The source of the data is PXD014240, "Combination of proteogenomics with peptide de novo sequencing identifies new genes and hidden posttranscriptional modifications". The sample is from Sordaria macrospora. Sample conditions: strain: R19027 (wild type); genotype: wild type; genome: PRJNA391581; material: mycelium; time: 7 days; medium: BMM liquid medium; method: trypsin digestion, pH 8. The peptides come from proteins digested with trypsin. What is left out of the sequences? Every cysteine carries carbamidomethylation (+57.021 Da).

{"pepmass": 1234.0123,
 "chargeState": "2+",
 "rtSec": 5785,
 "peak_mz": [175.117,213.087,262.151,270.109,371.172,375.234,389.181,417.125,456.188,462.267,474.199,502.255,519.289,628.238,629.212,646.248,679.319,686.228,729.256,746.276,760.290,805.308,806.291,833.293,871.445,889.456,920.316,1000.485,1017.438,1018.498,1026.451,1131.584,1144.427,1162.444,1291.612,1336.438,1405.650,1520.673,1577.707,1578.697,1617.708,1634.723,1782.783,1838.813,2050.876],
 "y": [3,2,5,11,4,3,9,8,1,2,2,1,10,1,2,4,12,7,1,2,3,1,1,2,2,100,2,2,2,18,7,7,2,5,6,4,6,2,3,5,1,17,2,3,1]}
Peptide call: not identified